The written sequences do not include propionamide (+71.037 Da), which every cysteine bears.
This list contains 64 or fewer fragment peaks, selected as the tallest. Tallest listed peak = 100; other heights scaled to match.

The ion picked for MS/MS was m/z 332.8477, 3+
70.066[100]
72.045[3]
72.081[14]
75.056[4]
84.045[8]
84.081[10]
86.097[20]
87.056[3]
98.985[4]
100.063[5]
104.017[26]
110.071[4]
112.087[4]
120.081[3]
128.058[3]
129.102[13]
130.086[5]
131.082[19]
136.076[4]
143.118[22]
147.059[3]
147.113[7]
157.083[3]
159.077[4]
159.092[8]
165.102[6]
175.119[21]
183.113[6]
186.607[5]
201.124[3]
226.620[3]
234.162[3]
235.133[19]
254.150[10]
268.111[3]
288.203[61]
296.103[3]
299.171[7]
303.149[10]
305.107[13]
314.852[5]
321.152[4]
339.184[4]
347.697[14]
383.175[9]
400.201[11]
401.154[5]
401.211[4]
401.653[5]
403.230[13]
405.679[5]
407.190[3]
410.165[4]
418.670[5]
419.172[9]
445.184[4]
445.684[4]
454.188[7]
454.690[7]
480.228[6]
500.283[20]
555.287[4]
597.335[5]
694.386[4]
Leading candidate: CKPPPDIR
Match confidence: very strong, 99%
Monoisotopic mass: 995.5222 Da | Error: -1.0 ppm | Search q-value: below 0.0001 | Observed mass: 995.521 Da | Order taken from the database: C1-K2
Annotated peaks: immonium P at 70.066 | immonium K-NH3 at 84.081 | immonium L/I at 86.097 | immonium R-NH3 at 112.087 | a1 at 147.059 | y1 at 175.119 | y2 at 288.203 | y5²⁺ at 299.171 | b2 at 303.149 | y6-NH3²⁺ at 339.184 | y6²⁺ at 347.697 | b3-NH3 at 383.175 | b3 at 400.201 | y3 at 403.230 | internal PPPD at 407.190 | b4-NH3 at 480.228 | y4 at 500.283 | y5 at 597.335 | y6 at 694.386

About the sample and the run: The origin of the sample is Homo sapiens. The sample: material: brain tissue, Brodmann area 39; extract: sarkosyl-insoluble fraction; clinical group: Pick's disease. Enzymatic digestion was performed using trypsin. Instrument and fragmentation method: Q Exactive HF, HCD.